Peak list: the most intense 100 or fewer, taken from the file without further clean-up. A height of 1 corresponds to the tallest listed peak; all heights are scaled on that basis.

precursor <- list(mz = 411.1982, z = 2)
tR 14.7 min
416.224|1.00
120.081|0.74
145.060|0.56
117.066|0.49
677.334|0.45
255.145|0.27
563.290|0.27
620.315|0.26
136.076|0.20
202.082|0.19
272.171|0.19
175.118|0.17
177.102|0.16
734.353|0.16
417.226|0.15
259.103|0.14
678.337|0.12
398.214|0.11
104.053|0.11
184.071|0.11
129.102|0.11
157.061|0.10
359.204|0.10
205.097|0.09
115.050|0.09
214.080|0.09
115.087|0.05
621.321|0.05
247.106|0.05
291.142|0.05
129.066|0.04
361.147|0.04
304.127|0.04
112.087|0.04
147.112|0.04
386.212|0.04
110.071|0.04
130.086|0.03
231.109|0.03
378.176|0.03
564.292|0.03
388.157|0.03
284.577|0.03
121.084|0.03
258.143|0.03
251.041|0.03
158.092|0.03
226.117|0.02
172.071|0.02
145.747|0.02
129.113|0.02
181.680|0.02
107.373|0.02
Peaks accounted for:
112.087  immonium R-NH3
115.050  internal GG
117.066  a2
120.081  immonium F
121.084  immonium F M+1
129.113  immonium R
145.060  b2
158.092  y1-NH3
172.071  internal GGG
175.118  y1
177.102  internal GF-CO
184.071  b3-H2O
202.082  b3
205.097  internal GF
231.109  a4
255.145  y2-NH3
259.103  b4
272.171  y2
359.204  y3
388.157  b5-H2O
398.214  y4-H2O
416.224  y4
417.226  y4 M+1
563.290  y5
564.292  y5 M+1
620.315  y6
621.321  y6 M+1
677.334  y7
678.337  y7 M+1
734.353  y8
Match: SGGGFGSPR (0.99)
Modified residues: none
Chemical formula: C34H52N12O12
Calculated monoisotopic mass: 820.3828 Da
Intensity explained: 83%
Backbone bonds with an ion: 8 of 8
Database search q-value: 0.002
Precursor neutral mass: 820.382 Da
Order taken from the database: none

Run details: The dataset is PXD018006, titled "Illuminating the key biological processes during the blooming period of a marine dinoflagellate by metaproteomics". The specimen is from Prorocentrum donghaiense. Recorded for this sample: material: cells (field phytoplankton); setting: coastal sea, dinoflagellate bloom area; extract: tryptic peptides, high-pH reversed-phase fraction. Proteins were proteolysed with trypsin. Fragmentation: HCD; instrument: Q Exactive HF.